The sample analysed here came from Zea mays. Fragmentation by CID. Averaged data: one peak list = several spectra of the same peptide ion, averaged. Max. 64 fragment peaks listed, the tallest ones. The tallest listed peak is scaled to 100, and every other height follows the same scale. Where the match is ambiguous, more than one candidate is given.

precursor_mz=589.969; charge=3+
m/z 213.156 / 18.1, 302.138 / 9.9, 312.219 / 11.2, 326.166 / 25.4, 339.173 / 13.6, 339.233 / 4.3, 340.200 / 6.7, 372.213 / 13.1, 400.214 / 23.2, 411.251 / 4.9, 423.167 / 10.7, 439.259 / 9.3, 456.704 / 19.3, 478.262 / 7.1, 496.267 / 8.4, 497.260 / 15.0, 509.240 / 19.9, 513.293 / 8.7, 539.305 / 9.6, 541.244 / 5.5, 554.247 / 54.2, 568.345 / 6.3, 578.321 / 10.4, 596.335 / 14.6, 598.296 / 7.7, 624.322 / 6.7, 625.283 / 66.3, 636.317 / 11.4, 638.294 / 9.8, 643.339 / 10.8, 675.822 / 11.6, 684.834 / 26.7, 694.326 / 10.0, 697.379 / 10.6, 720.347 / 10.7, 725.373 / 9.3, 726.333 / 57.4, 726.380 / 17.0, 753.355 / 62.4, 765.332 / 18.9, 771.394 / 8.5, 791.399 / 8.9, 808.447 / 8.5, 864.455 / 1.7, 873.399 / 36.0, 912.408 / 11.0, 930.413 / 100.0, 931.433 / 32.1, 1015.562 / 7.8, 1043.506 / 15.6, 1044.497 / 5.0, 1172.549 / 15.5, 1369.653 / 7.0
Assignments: {"y4+": 554.247, "y5+": 625.283, "y6+": 726.333, "y7+": 873.399, "y8+": 930.413, "y9+": 1043.506, "y10+": 1172.549, "y11++": 636.317, "y12++": 684.834, "y13++": 720.347, "b5+": 400.214, "b6+": 497.260, "b7+": 596.335, "b8+": 725.373, "y8-H2O+": 912.408, "y8-H2O++": 456.704, "y12-H2O++": 675.822, "b7-H2O+": 578.321, "a5+": 372.213, "a7+": 568.345, "a8+": 697.379, "int. PVE": 326.166, "int. PVELG": 496.267, "int. PVELGF": 643.339, "y9+ 13C": 1044.497}
Putative peptide: SALGAPVELGFTAYSER (firm)
Modifications: none | Bonds covered: 10 of 16